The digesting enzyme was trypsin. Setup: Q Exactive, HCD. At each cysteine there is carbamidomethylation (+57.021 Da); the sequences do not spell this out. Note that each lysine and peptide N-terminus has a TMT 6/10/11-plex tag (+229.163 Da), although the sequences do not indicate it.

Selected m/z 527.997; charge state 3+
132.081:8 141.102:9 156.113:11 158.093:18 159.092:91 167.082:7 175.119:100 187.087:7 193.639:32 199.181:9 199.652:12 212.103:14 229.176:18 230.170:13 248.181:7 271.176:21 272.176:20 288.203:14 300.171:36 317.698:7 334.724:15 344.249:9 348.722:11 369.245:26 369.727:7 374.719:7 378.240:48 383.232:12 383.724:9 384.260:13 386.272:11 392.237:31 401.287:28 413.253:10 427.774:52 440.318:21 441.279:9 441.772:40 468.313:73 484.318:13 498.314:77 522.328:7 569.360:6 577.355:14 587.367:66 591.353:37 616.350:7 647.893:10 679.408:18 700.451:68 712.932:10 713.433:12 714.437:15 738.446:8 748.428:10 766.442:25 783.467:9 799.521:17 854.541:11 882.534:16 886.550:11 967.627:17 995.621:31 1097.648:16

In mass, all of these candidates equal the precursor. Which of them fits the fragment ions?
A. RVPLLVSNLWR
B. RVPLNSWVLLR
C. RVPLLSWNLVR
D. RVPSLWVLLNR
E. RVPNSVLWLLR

Result: E, RVPNSVLWLLR.

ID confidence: 99%
Peak annotations: 158.09 = y1-NH3, 159.09 = imm. W, 175.12 = y1, 193.64 = b1^2, 212.10 = int(PN), 230.17 = tag ion, 271.18 = y2-NH3, 272.18 = int(LW-CO), 288.20 = y2, 300.17 = int(LW), 348.72 = b4^2, 383.23 = b5-H2O^2, 383.72 = b5-NH3^2, 384.26 = y3-NH3, 386.27 = b1, 392.24 = b5^2, 401.29 = y3, 413.25 = int(LWL), 441.77 = b6^2, 468.31 = b2-NH3, 498.31 = b7^2, 569.36 = y4-H2O, 587.37 = y4, 591.35 = b8^2, 647.89 = b9^2, 679.41 = b4-NH3, 700.45 = y5, 766.44 = b5-NH3, 783.47 = b5, 799.52 = y6, 854.54 = a6, 882.53 = b6, 886.55 = y7, 967.63 = a7, 995.62 = b7, 1097.65 = y9